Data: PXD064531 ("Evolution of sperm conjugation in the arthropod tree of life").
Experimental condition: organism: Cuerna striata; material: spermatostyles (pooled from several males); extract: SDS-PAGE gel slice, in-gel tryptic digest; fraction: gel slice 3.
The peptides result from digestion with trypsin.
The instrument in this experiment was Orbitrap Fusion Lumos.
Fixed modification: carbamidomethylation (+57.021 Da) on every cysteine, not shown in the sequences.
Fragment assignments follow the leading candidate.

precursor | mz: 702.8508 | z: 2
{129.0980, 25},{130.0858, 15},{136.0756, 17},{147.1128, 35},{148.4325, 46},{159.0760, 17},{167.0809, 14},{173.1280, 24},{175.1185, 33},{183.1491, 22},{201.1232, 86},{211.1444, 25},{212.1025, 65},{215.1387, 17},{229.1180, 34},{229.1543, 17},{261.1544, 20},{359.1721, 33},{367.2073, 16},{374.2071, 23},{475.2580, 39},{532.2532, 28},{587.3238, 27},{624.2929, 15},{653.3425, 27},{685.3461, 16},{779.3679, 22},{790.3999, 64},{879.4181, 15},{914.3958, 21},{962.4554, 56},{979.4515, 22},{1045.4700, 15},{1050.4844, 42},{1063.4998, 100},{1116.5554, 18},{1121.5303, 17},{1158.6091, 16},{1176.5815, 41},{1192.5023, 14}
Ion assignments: 175.12 is y1, 653.34 is y5, 790.40 is y6, 962.46 is y8, 1063.50 is y9, 532.25 is y9++, 1176.58 is y10, 229.12 is b2, 201.12 is a2, 159.08 is internal-TG, 215.14 is internal-IT
Best match: DIITGDHFLSMR
Match confidence: 99%
PTMs: none; Elemental formula: C61H97N17O19S; Calculated mass: 1403.6867 Da; Cleavages seen: 6 of 11; Measured neutral mass: 1403.687 Da; Order not fixed by the main ion series: D1-I2, G5-D6, F8-M11